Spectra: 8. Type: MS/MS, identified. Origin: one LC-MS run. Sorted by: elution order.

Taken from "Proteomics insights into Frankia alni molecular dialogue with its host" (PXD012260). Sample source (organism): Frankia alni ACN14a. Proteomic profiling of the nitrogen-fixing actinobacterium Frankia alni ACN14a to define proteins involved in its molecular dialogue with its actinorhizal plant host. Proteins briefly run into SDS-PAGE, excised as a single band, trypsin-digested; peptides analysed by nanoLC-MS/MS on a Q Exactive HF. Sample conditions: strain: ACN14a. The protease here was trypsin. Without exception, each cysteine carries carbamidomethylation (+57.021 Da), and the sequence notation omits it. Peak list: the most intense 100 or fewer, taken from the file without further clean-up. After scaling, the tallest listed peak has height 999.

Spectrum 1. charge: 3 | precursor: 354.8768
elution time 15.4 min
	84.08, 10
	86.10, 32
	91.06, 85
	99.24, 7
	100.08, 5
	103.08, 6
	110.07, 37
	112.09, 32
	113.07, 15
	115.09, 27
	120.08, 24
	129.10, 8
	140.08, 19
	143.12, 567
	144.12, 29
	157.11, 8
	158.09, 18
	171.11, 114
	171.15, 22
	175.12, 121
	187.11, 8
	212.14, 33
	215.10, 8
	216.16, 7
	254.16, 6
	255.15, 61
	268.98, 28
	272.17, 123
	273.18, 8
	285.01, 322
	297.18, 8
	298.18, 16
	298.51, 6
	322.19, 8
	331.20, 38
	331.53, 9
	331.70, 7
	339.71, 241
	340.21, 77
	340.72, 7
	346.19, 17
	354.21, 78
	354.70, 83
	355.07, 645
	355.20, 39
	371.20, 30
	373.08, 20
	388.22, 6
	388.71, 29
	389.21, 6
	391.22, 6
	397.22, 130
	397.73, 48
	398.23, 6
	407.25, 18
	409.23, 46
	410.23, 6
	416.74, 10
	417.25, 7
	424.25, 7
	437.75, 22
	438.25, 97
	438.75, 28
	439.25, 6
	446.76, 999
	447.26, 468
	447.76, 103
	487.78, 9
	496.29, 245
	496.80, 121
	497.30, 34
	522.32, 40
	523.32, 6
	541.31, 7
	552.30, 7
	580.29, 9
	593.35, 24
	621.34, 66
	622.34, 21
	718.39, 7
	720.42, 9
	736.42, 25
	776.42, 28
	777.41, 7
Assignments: 446.76 -> y7++, 143.12 -> a2, 447.26 -> y7++ isotope, 496.29 -> y8++, 339.71 -> y5++, 397.22 -> y6++, 272.17 -> y2, 175.12 -> y1, 496.80 -> y8++ isotope, 171.11 -> b2, 447.76 -> y7++ 2nd isotope, 438.25 -> y7-NH3++, 340.21 -> y5++ isotope, 255.15 -> y2-NH3, 397.73 -> y6++ isotope, 409.23 -> y3, 522.32 -> y4, 331.20 -> y5-NH3++, 110.07 -> H immonium, 497.30 -> y8++ 2nd isotope, 86.10 -> L/I immonium, 112.09 -> R-NH3 immonium, 371.20 -> internal VDR, 388.71 -> y6-NH3++, 144.12 -> a2 isotope, 438.75 -> y7-NH3++ isotope, 776.42 -> y6-NH3, 437.75 -> y7-H2O++, 158.09 -> y1-NH3, 298.18 -> y7+++, 487.78 -> y8-NH3++, 157.11 -> y1-H2O, 273.18 -> y2 isotope, 215.10 -> internal VD, 187.11 -> internal VD-CO, 331.70 -> y5-NH3++ isotope, 541.31 -> b5, 340.72 -> y5++ 2nd isotope, 777.41 -> y6-NH3 isotope, 391.22 -> y3-H2O, 388.22 -> y6-H2O++, 389.21 -> y6-NH3++ isotope, 439.25 -> y7-NH3++ 2nd isotope, 398.23 -> y6++ 2nd isotope, 410.23 -> y3 isotope, 523.32 -> y4 isotope, 298.51 -> y7+++ isotope, 254.16 -> y2-H2O
Top candidate: AVVDRLHPR (confidence 99%)
Organism: Frankia alni

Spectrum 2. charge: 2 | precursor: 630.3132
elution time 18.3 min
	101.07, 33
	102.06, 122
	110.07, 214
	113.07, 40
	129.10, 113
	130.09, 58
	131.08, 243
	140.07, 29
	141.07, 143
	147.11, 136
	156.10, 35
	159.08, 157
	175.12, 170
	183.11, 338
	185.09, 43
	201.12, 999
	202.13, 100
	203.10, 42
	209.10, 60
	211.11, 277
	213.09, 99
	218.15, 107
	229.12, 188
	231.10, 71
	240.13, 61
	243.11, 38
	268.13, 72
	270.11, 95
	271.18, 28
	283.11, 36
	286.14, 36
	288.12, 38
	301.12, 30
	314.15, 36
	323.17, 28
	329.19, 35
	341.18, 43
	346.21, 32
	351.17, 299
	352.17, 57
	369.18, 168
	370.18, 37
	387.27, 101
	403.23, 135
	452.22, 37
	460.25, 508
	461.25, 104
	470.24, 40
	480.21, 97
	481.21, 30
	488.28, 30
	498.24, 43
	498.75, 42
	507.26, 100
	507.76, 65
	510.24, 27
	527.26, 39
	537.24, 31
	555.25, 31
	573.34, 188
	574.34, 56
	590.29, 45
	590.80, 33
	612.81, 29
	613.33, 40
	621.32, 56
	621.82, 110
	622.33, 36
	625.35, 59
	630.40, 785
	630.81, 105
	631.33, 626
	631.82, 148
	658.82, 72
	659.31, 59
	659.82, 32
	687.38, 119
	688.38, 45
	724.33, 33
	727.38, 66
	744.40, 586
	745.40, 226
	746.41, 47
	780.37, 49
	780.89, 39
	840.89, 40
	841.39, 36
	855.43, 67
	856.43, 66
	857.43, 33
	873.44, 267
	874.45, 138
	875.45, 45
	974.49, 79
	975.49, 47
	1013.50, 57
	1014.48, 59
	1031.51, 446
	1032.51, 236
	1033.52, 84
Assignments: 201.12 -> a2, 744.40 -> y8, 460.25 -> y5, 1031.51 -> y11, 211.11 -> b2-H2O, 873.44 -> y9, 131.08 -> internal GT-CO, 1032.51 -> y11 isotope, 745.40 -> y8 isotope, 573.34 -> y6, 229.12 -> b2, 369.18 -> b4-H2O, 159.08 -> internal GT, 141.07 -> internal GT-H2O, 874.45 -> y9 isotope, 147.11 -> y1, 403.23 -> y4, 102.06 -> a1, 687.38 -> y7, 129.10 -> y1-H2O, 218.15 -> y2, 461.25 -> y5 isotope, 202.13 -> a2 isotope, 507.26 -> y11-H2O++, 213.09 -> internal TE-H2O, 270.11 -> internal GTE-H2O, 1033.52 -> y11 2nd isotope, 974.49 -> y10, 268.13 -> b3-H2O, 231.10 -> internal TE, 855.43 -> y9-H2O, 727.38 -> y8-NH3, 856.43 -> y9-H2O isotope, 507.76 -> y11-H2O++ isotope, 1014.48 -> y11-NH3, 130.09 -> y1-NH3, 1013.50 -> y11-H2O, 574.34 -> y6 isotope, 746.41 -> y8 2nd isotope, 875.45 -> y9 2nd isotope, 688.38 -> y7 isotope, 203.10 -> internal TE-CO, 288.12 -> internal GTE, 243.11 -> internal GGQ, 370.18 -> b4-H2O isotope, 286.14 -> b3, 314.15 -> internal GGQA, 329.19 -> y3-NH3, 101.07 -> Q immonium, 857.43 -> y9-H2O 2nd isotope, 346.21 -> y3
Top candidate: EVGTEGNLGGQAK (confidence 99%)
Organism: Frankia alni

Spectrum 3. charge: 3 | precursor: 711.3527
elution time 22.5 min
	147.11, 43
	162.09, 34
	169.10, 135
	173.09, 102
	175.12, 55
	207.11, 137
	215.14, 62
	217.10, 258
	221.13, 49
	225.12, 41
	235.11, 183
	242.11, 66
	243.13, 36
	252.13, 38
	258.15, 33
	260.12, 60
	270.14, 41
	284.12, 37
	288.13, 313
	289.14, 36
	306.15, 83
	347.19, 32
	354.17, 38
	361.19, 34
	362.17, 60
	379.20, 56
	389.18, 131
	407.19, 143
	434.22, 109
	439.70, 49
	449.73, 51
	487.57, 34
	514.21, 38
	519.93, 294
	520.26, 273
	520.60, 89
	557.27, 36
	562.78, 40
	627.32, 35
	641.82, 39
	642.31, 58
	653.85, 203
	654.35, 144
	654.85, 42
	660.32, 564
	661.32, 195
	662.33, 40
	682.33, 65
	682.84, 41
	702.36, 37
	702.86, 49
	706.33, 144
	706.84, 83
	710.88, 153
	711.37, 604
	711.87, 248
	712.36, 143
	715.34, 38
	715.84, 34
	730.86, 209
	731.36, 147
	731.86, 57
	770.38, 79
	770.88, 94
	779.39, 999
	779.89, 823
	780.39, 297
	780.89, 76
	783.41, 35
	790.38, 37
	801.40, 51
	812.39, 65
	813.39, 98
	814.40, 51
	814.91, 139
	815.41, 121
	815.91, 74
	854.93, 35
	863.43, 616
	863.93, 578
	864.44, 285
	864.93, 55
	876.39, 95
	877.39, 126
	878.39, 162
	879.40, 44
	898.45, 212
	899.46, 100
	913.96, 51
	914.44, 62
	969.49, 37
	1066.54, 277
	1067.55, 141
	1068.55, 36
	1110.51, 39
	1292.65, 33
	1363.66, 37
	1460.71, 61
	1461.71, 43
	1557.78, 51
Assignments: 779.39 -> y14++, 779.89 -> y14++ isotope, 863.43 -> y16++, 863.93 -> y16++ isotope, 660.32 -> y6, 288.13 -> b3-H2O, 780.39 -> y14++ 2nd isotope, 864.44 -> y16++ 2nd isotope, 217.10 -> b2-H2O, 730.86 -> y13++, 661.32 -> y6 isotope, 235.11 -> b2, 731.36 -> y13++ isotope, 407.19 -> b4, 814.91 -> y15++, 207.11 -> a2, 169.10 -> internal PA, 389.18 -> b4-H2O, 815.41 -> y15++ isotope, 434.22 -> y4, 173.09 -> internal AT, 876.39 -> y8, 770.88 -> y14-NH3++, 306.15 -> b3, 770.38 -> y14-H2O++, 780.89 -> y14++ 3rd isotope, 815.91 -> y15++ 2nd isotope, 242.11 -> internal SAT-H2O, 682.33 -> y12++, 1460.71 -> y13, 260.12 -> internal SAT, 642.31 -> y6-H2O, 731.86 -> y13++ 2nd isotope, 379.20 -> a4, 864.93 -> y16++ 3rd isotope, 913.96 -> y17++, 147.11 -> y1, 1461.71 -> y13 isotope, 682.84 -> y12++ isotope, 270.14 -> internal ATP, 662.33 -> y19+++, 1110.51 -> y10, 514.21 -> internal PESAE, 252.13 -> internal ATP-H2O, 1363.66 -> y12, 289.14 -> b3-H2O isotope, 557.27 -> b6-H2O, 854.93 -> y16-NH3++, 258.15 -> y2-H2O, 347.19 -> y3
Top candidate: FSATPAPPPRPHTDPESAEK (confidence 99%)
Organism: Frankia alni

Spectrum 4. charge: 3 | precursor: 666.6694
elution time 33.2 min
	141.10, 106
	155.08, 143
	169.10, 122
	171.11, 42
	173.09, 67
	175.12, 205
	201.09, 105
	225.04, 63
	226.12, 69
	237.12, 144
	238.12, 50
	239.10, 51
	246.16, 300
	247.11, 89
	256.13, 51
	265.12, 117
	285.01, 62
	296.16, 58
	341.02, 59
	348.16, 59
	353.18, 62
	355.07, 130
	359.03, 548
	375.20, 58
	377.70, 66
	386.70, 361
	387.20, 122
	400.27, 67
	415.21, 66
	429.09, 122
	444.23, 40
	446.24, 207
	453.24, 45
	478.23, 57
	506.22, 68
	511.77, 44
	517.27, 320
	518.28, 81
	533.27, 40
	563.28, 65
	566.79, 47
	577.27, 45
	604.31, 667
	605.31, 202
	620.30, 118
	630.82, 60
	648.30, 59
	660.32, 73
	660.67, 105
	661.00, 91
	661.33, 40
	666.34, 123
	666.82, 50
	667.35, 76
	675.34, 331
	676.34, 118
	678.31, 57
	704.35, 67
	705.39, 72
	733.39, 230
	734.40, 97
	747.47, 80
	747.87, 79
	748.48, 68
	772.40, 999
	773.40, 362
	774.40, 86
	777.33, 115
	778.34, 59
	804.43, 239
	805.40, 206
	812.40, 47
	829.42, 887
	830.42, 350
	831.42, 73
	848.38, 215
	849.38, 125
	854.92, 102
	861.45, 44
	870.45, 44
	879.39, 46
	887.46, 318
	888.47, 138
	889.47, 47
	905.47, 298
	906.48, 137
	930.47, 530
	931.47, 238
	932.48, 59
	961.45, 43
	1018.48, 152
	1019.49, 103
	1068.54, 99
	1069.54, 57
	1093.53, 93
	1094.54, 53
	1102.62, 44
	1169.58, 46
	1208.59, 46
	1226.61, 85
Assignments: 772.40 -> y8, 829.42 -> y9, 604.31 -> y6, 930.47 -> y10, 773.40 -> y8 isotope, 386.70 -> y8++, 830.42 -> y9 isotope, 675.34 -> y7, 517.27 -> y5, 887.46 -> b9-H2O, 246.16 -> y2, 905.47 -> b9, 804.43 -> b8, 931.47 -> y10 isotope, 733.39 -> b7, 446.24 -> y4, 175.12 -> y1, 605.31 -> y6 isotope, 237.12 -> internal TY-CO, 155.08 -> internal GP, 888.47 -> b9-H2O isotope, 906.48 -> b9 isotope, 387.20 -> y8++ isotope, 169.10 -> internal PA, 676.34 -> y7 isotope, 620.30 -> b6, 265.12 -> internal TY, 141.10 -> internal PA-CO, 201.09 -> internal AE, 660.67 -> precursor-H2O+++, 1068.54 -> b10, 734.40 -> b7 isotope, 1093.53 -> y11, 661.00 -> precursor-H2O+++ isotope, 247.11 -> internal TY-H2O, 774.40 -> y8 2nd isotope, 1226.61 -> b12, 518.28 -> y5 isotope, 831.42 -> y9 2nd isotope, 705.39 -> a7, 226.12 -> internal GPA, 173.09 -> internal AT, 377.70 -> y8-H2O++, 415.21 -> y9++, 563.28 -> b5, 932.48 -> y10 2nd isotope, 375.20 -> y3, 1069.54 -> b10 isotope, 1094.54 -> y11 isotope, 256.13 -> internal TGP, 238.12 -> internal TGP-H2O, 889.47 -> b9-H2O 2nd isotope, 1169.58 -> b11, 1208.59 -> b12-H2O, 453.24 -> b9++, 171.11 -> internal GI, 444.23 -> b9-H2O++
Top candidate: KVYGDGIATYTGPASAAEAR (confidence 99%)
Organism: Frankia alni

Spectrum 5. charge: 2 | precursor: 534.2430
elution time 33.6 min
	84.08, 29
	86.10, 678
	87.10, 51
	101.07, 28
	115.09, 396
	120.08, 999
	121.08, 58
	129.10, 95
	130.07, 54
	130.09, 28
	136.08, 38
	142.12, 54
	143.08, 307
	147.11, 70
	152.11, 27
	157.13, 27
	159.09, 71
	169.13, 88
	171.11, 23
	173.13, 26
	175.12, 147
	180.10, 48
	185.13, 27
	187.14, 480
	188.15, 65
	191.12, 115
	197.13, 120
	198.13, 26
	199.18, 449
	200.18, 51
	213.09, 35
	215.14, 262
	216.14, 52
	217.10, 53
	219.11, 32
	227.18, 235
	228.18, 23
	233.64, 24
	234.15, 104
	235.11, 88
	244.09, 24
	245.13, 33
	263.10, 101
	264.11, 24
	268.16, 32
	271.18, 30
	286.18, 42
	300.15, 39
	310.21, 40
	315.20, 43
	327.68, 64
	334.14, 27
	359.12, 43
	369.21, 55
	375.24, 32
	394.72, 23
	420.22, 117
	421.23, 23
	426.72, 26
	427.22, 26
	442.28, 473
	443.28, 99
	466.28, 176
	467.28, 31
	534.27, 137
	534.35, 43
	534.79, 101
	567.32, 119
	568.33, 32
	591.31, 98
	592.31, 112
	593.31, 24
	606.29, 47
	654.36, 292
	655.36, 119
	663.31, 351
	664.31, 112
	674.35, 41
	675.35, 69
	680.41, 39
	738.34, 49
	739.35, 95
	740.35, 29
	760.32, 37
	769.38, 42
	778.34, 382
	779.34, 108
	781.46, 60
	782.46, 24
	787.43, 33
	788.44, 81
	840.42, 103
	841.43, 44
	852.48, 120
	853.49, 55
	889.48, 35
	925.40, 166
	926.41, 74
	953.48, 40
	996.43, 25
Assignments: 120.08 -> F immonium, 115.09 -> a2, 778.34 -> y7, 663.31 -> y6, 143.08 -> b2, 925.40 -> y8, 420.22 -> y3, 664.31 -> y6 isotope, 779.34 -> y7 isotope, 234.15 -> y2, 129.10 -> y1-H2O, 926.41 -> y8 isotope, 159.09 -> W immonium, 147.11 -> y1, 121.08 -> F immonium isotope, 606.29 -> y5, 359.12 -> internal DGGE, 760.32 -> y7-H2O, 84.08 -> K-NH3 immonium, 130.09 -> y1-NH3, 334.14 -> internal AFD, 996.43 -> y9, 244.09 -> internal GGE, 421.23 -> y3 isotope
Top candidate: AAFDGGEWSK (confidence 99%)
Organism: Frankia alni

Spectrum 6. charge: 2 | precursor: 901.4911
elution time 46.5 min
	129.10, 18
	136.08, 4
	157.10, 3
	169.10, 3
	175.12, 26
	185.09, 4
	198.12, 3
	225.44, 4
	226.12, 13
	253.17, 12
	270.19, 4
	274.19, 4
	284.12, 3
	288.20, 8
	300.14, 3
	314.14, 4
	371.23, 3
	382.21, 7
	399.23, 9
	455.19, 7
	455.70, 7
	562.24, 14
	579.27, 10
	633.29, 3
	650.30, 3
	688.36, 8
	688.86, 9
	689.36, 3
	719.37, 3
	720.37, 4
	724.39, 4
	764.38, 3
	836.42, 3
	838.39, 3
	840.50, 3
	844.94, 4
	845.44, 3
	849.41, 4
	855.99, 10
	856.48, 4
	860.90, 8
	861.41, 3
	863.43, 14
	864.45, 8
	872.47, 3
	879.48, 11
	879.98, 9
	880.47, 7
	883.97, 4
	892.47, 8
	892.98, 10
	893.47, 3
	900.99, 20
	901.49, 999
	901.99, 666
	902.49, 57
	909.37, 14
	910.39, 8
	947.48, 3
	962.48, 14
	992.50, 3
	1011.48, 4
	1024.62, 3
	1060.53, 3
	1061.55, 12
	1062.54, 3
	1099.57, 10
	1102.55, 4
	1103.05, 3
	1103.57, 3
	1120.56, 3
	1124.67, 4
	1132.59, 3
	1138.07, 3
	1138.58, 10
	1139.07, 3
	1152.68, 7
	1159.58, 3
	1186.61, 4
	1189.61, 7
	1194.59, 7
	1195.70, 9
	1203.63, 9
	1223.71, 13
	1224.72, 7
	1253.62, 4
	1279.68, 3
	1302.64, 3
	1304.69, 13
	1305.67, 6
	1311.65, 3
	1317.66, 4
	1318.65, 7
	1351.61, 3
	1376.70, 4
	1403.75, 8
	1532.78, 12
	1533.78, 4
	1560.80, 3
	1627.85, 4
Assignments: 901.49 -> precursor++, 901.99 -> precursor++ isotope, 902.49 -> precursor++ 2nd isotope, 175.12 -> y1, 962.48 -> y8, 562.24 -> y4-NH3, 1223.71 -> b12, 1304.69 -> y12, 1532.78 -> y14, 1061.55 -> y9, 253.17 -> b2-NH3, 892.98 -> precursor-NH3++, 579.27 -> y4, 399.23 -> b3, 1203.63 -> y11, 892.47 -> precursor-H2O++, 1403.75 -> y13, 1224.72 -> b12 isotope, 382.21 -> b3-NH3, 1152.68 -> b11, 1533.78 -> y14 isotope, 724.39 -> b7-NH3, 270.19 -> b2, 844.94 -> y15++, 1186.61 -> y11-NH3, 849.41 -> y7, 1627.85 -> b15, 650.30 -> y5, 371.23 -> a3, 1024.62 -> b10, 840.50 -> b8, 845.44 -> y15++ isotope, 633.29 -> y5-NH3, 1132.59 -> y10, 836.42 -> y15-NH3++
Top candidate: LREVTAAVLAQAPCFR (confidence 99%)
Organism: Frankia alni

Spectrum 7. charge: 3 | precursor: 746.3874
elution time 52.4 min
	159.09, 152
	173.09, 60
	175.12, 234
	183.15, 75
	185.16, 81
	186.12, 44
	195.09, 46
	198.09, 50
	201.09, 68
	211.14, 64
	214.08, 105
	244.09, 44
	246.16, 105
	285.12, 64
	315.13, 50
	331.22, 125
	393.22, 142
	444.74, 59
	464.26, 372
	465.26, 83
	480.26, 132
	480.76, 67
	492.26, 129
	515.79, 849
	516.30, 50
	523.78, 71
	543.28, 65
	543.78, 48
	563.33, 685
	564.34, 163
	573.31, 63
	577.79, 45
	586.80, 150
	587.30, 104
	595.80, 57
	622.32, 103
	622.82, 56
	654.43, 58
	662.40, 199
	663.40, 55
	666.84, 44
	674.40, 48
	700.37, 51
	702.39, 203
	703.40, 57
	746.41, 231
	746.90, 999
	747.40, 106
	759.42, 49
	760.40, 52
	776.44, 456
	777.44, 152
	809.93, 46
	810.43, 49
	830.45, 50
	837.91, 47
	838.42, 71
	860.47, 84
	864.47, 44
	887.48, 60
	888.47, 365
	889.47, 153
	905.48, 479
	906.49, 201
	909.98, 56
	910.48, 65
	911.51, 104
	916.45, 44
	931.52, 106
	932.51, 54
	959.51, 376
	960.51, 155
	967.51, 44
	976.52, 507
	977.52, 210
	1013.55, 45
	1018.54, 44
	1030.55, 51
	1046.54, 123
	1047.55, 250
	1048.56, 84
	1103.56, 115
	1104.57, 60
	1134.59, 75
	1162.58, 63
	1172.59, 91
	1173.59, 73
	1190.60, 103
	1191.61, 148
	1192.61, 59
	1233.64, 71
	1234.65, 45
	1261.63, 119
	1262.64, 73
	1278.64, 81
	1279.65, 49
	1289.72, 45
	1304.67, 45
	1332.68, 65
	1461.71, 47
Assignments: 563.33 -> y5, 976.52 -> y9, 905.48 -> y8, 776.44 -> y7, 959.51 -> b8, 464.26 -> y4, 888.47 -> b7, 1047.55 -> y10, 175.12 -> y1, 977.52 -> y9 isotope, 702.39 -> b6, 906.49 -> y8 isotope, 662.40 -> y6, 564.34 -> y5 isotope, 960.51 -> b8 isotope, 889.47 -> b7 isotope, 159.09 -> W immonium, 777.44 -> y7 isotope, 586.80 -> b11-H2O++, 1191.61 -> y12, 393.22 -> y3, 480.26 -> b8++, 492.26 -> b4, 1046.54 -> b9, 1261.63 -> b12, 1103.56 -> b10, 931.52 -> a8, 246.16 -> y2, 587.30 -> b11-H2O++ isotope, 1190.60 -> b11, 622.32 -> b12-H2O++, 1172.59 -> b11-H2O, 1048.56 -> y10 isotope, 860.47 -> a7, 465.26 -> y4 isotope, 1278.64 -> y13, 1134.59 -> y11, 183.15 -> internal PL-CO, 1173.59 -> b11-H2O isotope, 1262.64 -> b12 isotope, 523.78 -> b9++, 838.42 -> b16++ isotope, 1233.64 -> a12, 201.09 -> internal AE, 480.76 -> b8++ isotope, 1332.68 -> b13, 543.28 -> b10-H2O++, 211.14 -> internal PL, 887.48 -> y8-H2O, 173.09 -> b2, 1104.57 -> b10 isotope, 1192.61 -> y12 isotope, 444.74 -> b7++, 703.40 -> b6 isotope, 595.80 -> b11++, 622.82 -> b12-H2O++ isotope, 663.40 -> y6 isotope, 932.51 -> a8 isotope, 315.13 -> internal AEN, 1279.65 -> y13 isotope, 759.42 -> y7-NH3, 674.40 -> a6, 543.78 -> b10-H2O++ isotope, 1461.71 -> b14, 837.91 -> b16++, 1234.65 -> a12 isotope, 1304.67 -> a13, 244.09 -> internal EN, 666.84 -> b13++, 1018.54 -> a9
Top candidate: ATYRPLWASGSAAENVVAFAR (confidence 99%)
Organism: Frankia alni

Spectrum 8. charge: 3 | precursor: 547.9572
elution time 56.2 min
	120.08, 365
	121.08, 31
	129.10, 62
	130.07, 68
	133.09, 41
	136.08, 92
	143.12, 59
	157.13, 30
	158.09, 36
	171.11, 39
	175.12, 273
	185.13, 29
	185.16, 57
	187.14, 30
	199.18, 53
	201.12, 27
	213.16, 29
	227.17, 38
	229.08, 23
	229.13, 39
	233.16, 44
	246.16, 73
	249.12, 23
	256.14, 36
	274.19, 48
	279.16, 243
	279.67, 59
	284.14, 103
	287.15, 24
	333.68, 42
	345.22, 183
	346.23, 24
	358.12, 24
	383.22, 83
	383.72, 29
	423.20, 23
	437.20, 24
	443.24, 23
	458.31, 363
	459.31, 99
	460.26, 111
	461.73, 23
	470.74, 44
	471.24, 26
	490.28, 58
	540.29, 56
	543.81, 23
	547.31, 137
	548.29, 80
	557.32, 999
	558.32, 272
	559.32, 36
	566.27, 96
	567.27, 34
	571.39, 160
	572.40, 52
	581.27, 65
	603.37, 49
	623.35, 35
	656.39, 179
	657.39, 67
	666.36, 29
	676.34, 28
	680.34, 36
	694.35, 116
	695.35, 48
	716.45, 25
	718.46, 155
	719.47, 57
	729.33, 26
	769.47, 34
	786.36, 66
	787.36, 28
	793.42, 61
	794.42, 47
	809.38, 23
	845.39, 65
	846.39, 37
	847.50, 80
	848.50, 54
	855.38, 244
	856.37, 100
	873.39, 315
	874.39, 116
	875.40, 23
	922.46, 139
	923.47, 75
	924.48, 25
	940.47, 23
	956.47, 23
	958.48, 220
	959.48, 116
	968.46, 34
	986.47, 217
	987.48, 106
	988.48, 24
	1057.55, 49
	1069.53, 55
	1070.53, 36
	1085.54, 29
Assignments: 557.32 -> y4, 120.08 -> F immonium, 873.39 -> b7, 175.12 -> y1, 558.32 -> y4 isotope, 855.38 -> b7-H2O, 279.16 -> y4++, 958.48 -> a8, 986.47 -> b8, 656.39 -> y5, 959.48 -> a8 isotope, 874.39 -> b7 isotope, 460.26 -> y3, 987.48 -> b8 isotope, 284.14 -> internal PW, 856.37 -> b7-H2O isotope, 566.27 -> b4, 136.08 -> Y immonium, 657.39 -> y5 isotope, 786.36 -> b6, 845.39 -> a7, 279.67 -> y4++ isotope, 185.16 -> internal IV-CO, 540.29 -> y4-NH3, 1057.55 -> a9, 274.19 -> y2, 846.39 -> a7 isotope, 559.32 -> y4 2nd isotope, 158.09 -> y1-NH3, 256.14 -> internal PW-CO, 968.46 -> b8-H2O, 567.27 -> b4 isotope, 769.47 -> y6, 121.08 -> F immonium isotope, 213.16 -> internal IV, 1085.54 -> b9, 787.36 -> b6 isotope, 201.12 -> internal SI, 729.33 -> b5, 437.20 -> b7++, 287.15 -> b2-NH3, 988.48 -> b8 2nd isotope, 875.40 -> b7 2nd isotope, 443.24 -> y3-NH3
Top candidate: FRFDYGSIVPWVR (confidence 99%)
Organism: Frankia alni
Apparently also in the isolation window: LGTHGDLVEFLLVAR/3 at m/z 547.31, with 171.11 -> b2, 246.16 -> y2, 345.22 -> y3, 458.31 -> y4, 571.39 -> y5, 581.27 -> b6, 694.35 -> b7, 718.46 -> y6, 793.42 -> b8, 847.50 -> y7, 922.46 -> b9, 1069.53 -> b10